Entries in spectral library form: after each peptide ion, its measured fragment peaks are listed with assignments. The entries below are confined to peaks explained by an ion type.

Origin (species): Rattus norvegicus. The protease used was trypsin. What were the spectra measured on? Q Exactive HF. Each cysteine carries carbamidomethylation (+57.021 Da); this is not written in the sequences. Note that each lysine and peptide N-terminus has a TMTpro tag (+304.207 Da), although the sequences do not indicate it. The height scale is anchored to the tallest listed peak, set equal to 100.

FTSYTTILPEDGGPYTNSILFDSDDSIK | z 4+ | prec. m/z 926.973
Mz:120.081; abundance:11; annotation:imm(F) / Mz:136.076; abundance:27; annotation:imm(Y) / Mz:203.066; abundance:3; annotation:DS internal / Mz:227.103; abundance:4; annotation:PE internal / Mz:263.103; abundance:3; annotation:FD internal / Mz:305.215; abundance:6; annotation:whole tag / Mz:318.093; abundance:3; annotation:DSD internal / Mz:342.130; abundance:7; annotation:PED internal / Mz:344.160; abundance:2; annotation:PYT-H2O internal / Mz:362.171; abundance:2; annotation:PYT internal
Mz:451.320; abundance:75; annotation:y1 / Mz:452.283; abundance:6; annotation:b1 / Mz:456.173; abundance:4; annotation:PEDGG internal / Mz:476.214; abundance:3; annotation:PYTN internal / Mz:553.331; abundance:7; annotation:b2 / Mz:564.404; abundance:20; annotation:y2 / Mz:622.352; abundance:13; annotation:b3-H2O / Mz:640.363; abundance:27; annotation:b3 / Mz:651.436; abundance:22; annotation:y3 / Mz:766.463; abundance:16; annotation:y4
Mz:775.432; abundance:5; annotation:a4 / Mz:785.416; abundance:11; annotation:b4-H2O / Mz:803.426; abundance:26; annotation:b4 / Mz:881.489; abundance:11; annotation:y5 / Mz:886.464; abundance:31; annotation:b5-H2O / Mz:904.473; abundance:23; annotation:b5 / Mz:961.495; abundance:7; annotation:y14++ / Mz:968.519; abundance:21; annotation:y6 / Mz:977.527; abundance:2; annotation:a6 / Mz:987.511; abundance:100; annotation:b6-H2O
Mz:1005.522; abundance:47; annotation:b6 / Mz:1065.537; abundance:4; annotation:y7-H2O / Mz:1083.550; abundance:22; annotation:y7 / Mz:1090.612; abundance:4; annotation:a7 / Mz:1100.596; abundance:31; annotation:b7-H2O / Mz:1118.607; abundance:29; annotation:b7 / Mz:1212.609; abundance:2; annotation:y8-H2O / Mz:1230.616; abundance:12; annotation:y8 / Mz:1325.694; abundance:3; annotation:y9-H2O / Mz:1343.703; abundance:21; annotation:y9
Mz:1456.787; abundance:4; annotation:y10 / Mz:1543.819; abundance:4; annotation:y11 / Mz:1657.859; abundance:3; annotation:y12 / Mz:2019.024; abundance:2; annotation:y15 / Mz:2457.176; abundance:3; annotation:y20-NH3 / Mz:2474.194; abundance:8; annotation:y20
Chance of being right: 99%

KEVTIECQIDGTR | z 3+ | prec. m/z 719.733
Mz:158.092; abundance:2; annotation:y1-NH3 / Mz:175.119; abundance:5; annotation:y1 / Mz:305.214; abundance:4; annotation:whole tag / Mz:333.188; abundance:32; annotation:y3 / Mz:448.215; abundance:2; annotation:y4 / Mz:561.300; abundance:2; annotation:y5 / Mz:689.356; abundance:2; annotation:y6 / Mz:737.516; abundance:2; annotation:b1 / Mz:838.563; abundance:1; annotation:a2 / Mz:849.387; abundance:8; annotation:y7
Mz:866.558; abundance:6; annotation:b2 / Mz:937.630; abundance:2; annotation:a3 / Mz:965.627; abundance:6; annotation:b3 / Mz:978.430; abundance:7; annotation:y8 / Mz:1048.662; abundance:1; annotation:b4-H2O / Mz:1066.674; abundance:7; annotation:b4 / Mz:1091.514; abundance:5; annotation:y9 / Mz:1192.561; abundance:11; annotation:y10 / Mz:1291.631; abundance:7; annotation:y11 / Mz:1420.671; abundance:9; annotation:y12
Mz:1440.836; abundance:2; annotation:a7 / Mz:1468.833; abundance:4; annotation:b7 / Mz:1568.894; abundance:2; annotation:a8 / Mz:1596.889; abundance:6; annotation:b8 / Mz:1709.972; abundance:2; annotation:b9 / Mz:1824.998; abundance:8; annotation:b10 / Mz:2157.183; abundance:100; annotation:prec
Chance of being right: 99%

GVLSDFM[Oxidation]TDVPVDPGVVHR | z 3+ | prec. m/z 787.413
Mz:110.071; abundance:11; annotation:imm(H) / Mz:120.081; abundance:28; annotation:imm(F) / Mz:155.082; abundance:2; annotation:PG internal / Mz:169.134; abundance:7; annotation:VP-CO internal / Mz:175.119; abundance:8; annotation:y1 / Mz:185.092; abundance:1; annotation:DP-CO internal / Mz:197.129; abundance:3; annotation:VP internal / Mz:203.066; abundance:1; annotation:SD internal / Mz:213.087; abundance:1; annotation:DP internal / Mz:217.082; abundance:2; annotation:TD internal
Mz:231.080; abundance:2; annotation:M[Oxidation]T-H2O internal / Mz:249.090; abundance:3; annotation:M[Oxidation]T internal / Mz:254.150; abundance:1; annotation:PGV internal / Mz:295.112; abundance:2; annotation:FM[Oxidation] internal / Mz:295.152; abundance:1; annotation:y2-NH3 / Mz:305.215; abundance:4; annotation:whole tag / Mz:312.156; abundance:6; annotation:DVP internal / Mz:312.178; abundance:2; annotation:y2 / Mz:346.107; abundance:2; annotation:M[Oxidation]TD-H2O internal / Mz:362.238; abundance:3; annotation:b1
Mz:364.118; abundance:3; annotation:M[Oxidation]TD internal / Mz:411.246; abundance:3; annotation:y3 / Mz:433.310; abundance:2; annotation:a2 / Mz:461.305; abundance:13; annotation:b2 / Mz:488.273; abundance:2; annotation:y9++ / Mz:490.275; abundance:1; annotation:PGVVH internal / Mz:511.185; abundance:2; annotation:DFM[Oxidation]T internal / Mz:567.338; abundance:4; annotation:y5 / Mz:574.389; abundance:19; annotation:b3 / Mz:643.410; abundance:2; annotation:b4-H2O
Mz:647.362; abundance:5; annotation:y6-NH3 / Mz:661.422; abundance:9; annotation:b4 / Mz:664.390; abundance:100; annotation:y6 / Mz:758.437; abundance:4; annotation:b5-H2O / Mz:776.448; abundance:57; annotation:b5 / Mz:779.416; abundance:9; annotation:y7 / Mz:878.484; abundance:4; annotation:y8 / Mz:895.521; abundance:4; annotation:a6 / Mz:905.506; abundance:1; annotation:b6-H2O / Mz:923.517; abundance:25; annotation:b6
Mz:958.513; abundance:2; annotation:y9-NH3 / Mz:975.538; abundance:47; annotation:y9 / Mz:1006.552; abundance:3; annotation:b7-CH4SO / Mz:1070.561; abundance:2; annotation:b7 / Mz:1074.608; abundance:5; annotation:y10 / Mz:1107.601; abundance:1; annotation:b8-CH4SO / Mz:1189.633; abundance:4; annotation:y11 / Mz:1222.630; abundance:7; annotation:b9-CH4SO / Mz:1268.616; abundance:2; annotation:b9-H2O / Mz:1286.626; abundance:8; annotation:b9
Mz:1290.682; abundance:3; annotation:y12 / Mz:1321.694; abundance:2; annotation:b10-CH4SO / Mz:1385.699; abundance:2; annotation:b10
Chance of being right: 99%

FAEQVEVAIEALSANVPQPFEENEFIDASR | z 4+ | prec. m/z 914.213
Mz:120.081; abundance:7; annotation:imm(F) / Mz:157.133; abundance:4; annotation:AI-CO internal / Mz:175.119; abundance:4; annotation:y1 / Mz:183.113; abundance:2; annotation:LS-H2O internal / Mz:185.128; abundance:4; annotation:AI internal / Mz:186.087; abundance:3; annotation:AN internal / Mz:198.124; abundance:5; annotation:PQ-CO internal / Mz:201.123; abundance:3; annotation:LS internal / Mz:217.133; abundance:6; annotation:PF-CO internal / Mz:226.118; abundance:19; annotation:PQ internal
Mz:228.134; abundance:3; annotation:QV internal / Mz:229.118; abundance:8; annotation:VE internal / Mz:243.134; abundance:4; annotation:IE internal / Mz:245.129; abundance:4; annotation:PF internal / Mz:262.151; abundance:2; annotation:y2 / Mz:273.119; abundance:6; annotation:SAN internal / Mz:300.153; abundance:3; annotation:EVA internal / Mz:314.171; abundance:8; annotation:AIE internal / Mz:333.188; abundance:13; annotation:y3 / Mz:372.187; abundance:6; annotation:SANV internal
Mz:374.171; abundance:4; annotation:PFE internal / Mz:448.215; abundance:9; annotation:y4 / Mz:452.283; abundance:5; annotation:b1 / Mz:503.214; abundance:3; annotation:PFEE internal / Mz:523.320; abundance:9; annotation:b2 / Mz:561.299; abundance:6; annotation:y5 / Mz:652.363; abundance:22; annotation:b3 / Mz:708.368; abundance:15; annotation:y6 / Mz:746.300; abundance:3; annotation:PFEENE internal / Mz:780.421; abundance:67; annotation:b4
Mz:837.410; abundance:6; annotation:y7 / Mz:879.489; abundance:21; annotation:b5 / Mz:951.453; abundance:13; annotation:y8 / Mz:1008.532; abundance:100; annotation:b6 / Mz:1079.602; abundance:2; annotation:a7 / Mz:1080.496; abundance:14; annotation:y9 / Mz:1089.589; abundance:2; annotation:b7-H2O / Mz:1107.600; abundance:71; annotation:b7 / Mz:1178.637; abundance:82; annotation:b8 / Mz:1191.522; abundance:4; annotation:y10-H2O
Mz:1209.538; abundance:16; annotation:y10 / Mz:1291.722; abundance:24; annotation:b9 / Mz:1356.606; abundance:8; annotation:y11 / Mz:1420.765; abundance:14; annotation:b10 / Mz:1436.639; abundance:8; annotation:y12-NH3 / Mz:1453.659; abundance:90; annotation:y12 / Mz:1491.802; abundance:8; annotation:b11 / Mz:1563.706; abundance:3; annotation:y13-H2O / Mz:1564.695; abundance:4; annotation:y13-NH3 / Mz:1581.716; abundance:2; annotation:y13
Mz:1661.747; abundance:10; annotation:y14-NH3 / Mz:1678.770; abundance:62; annotation:y14 / Mz:1777.838; abundance:4; annotation:y15 / Mz:1976.065; abundance:7; annotation:b16
Chance of being right: 99%

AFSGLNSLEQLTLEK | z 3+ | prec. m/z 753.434
Mz:120.081; abundance:3; annotation:imm(F) / Mz:173.128; abundance:5; annotation:SL-CO internal / Mz:174.087; abundance:1; annotation:NS-CO internal / Mz:184.072; abundance:8; annotation:NS-H2O internal / Mz:187.144; abundance:5; annotation:LT-CO internal / Mz:197.128; abundance:5; annotation:LT-H2O internal / Mz:201.123; abundance:4; annotation:SL internal / Mz:202.082; abundance:5; annotation:NS internal / Mz:214.155; abundance:3; annotation:QL-CO internal / Mz:215.139; abundance:6; annotation:LT internal
Mz:225.123; abundance:3; annotation:LE-H2O internal / Mz:228.134; abundance:2; annotation:LN internal / Mz:240.098; abundance:10; annotation:EQ-H2O internal / Mz:242.150; abundance:4; annotation:QL internal / Mz:243.134; abundance:6; annotation:LE internal / Mz:258.108; abundance:8; annotation:EQ internal / Mz:297.157; abundance:4; annotation:LNS-H2O internal / Mz:305.214; abundance:6; annotation:whole tag / Mz:315.166; abundance:2; annotation:LNS internal / Mz:330.166; abundance:3; annotation:SLE internal
Mz:343.197; abundance:2; annotation:QLT internal / Mz:348.256; abundance:2; annotation:a1 / Mz:353.180; abundance:2; annotation:LEQ-H2O internal / Mz:371.191; abundance:5; annotation:LEQ internal / Mz:376.251; abundance:12; annotation:b1 / Mz:444.209; abundance:2; annotation:NSLE internal / Mz:451.320; abundance:54; annotation:y1 / Mz:523.320; abundance:15; annotation:b2 / Mz:562.352; abundance:10; annotation:y2-H2O / Mz:580.362; abundance:84; annotation:y2
Mz:592.341; abundance:4; annotation:b3-H2O / Mz:610.352; abundance:16; annotation:b3 / Mz:649.365; abundance:18; annotation:b4-H2O / Mz:667.374; abundance:56; annotation:b4 / Mz:693.447; abundance:48; annotation:y3 / Mz:776.484; abundance:6; annotation:y4-H2O / Mz:780.457; abundance:79; annotation:b5 / Mz:794.494; abundance:72; annotation:y4 / Mz:866.506; abundance:4; annotation:a6 / Mz:889.567; abundance:4; annotation:y5-H2O
Mz:894.500; abundance:49; annotation:b6 / Mz:907.578; abundance:17; annotation:y5 / Mz:953.537; abundance:9; annotation:a7 / Mz:963.521; abundance:41; annotation:b7-H2O / Mz:981.532; abundance:100; annotation:b7 / Mz:1017.627; abundance:3; annotation:y6-H2O / Mz:1018.612; abundance:4; annotation:y6-NH3 / Mz:1035.637; abundance:6; annotation:y6 / Mz:1066.621; abundance:7; annotation:a8 / Mz:1076.604; abundance:28; annotation:b8-H2O
Mz:1094.617; abundance:27; annotation:b8 / Mz:1129.644; abundance:2; annotation:prec++ / Mz:1146.669; abundance:3; annotation:y7-H2O / Mz:1164.681; abundance:5; annotation:y7 / Mz:1195.665; abundance:4; annotation:a9 / Mz:1205.642; abundance:10; annotation:b9-H2O / Mz:1223.659; abundance:42; annotation:b9 / Mz:1351.717; abundance:8; annotation:b10 / Mz:1446.785; abundance:2; annotation:b11-H2O / Mz:1464.802; abundance:9; annotation:b11
Mz:1547.835; abundance:2; annotation:b12-H2O / Mz:1565.847; abundance:2; annotation:b12
Chance of being right: 99%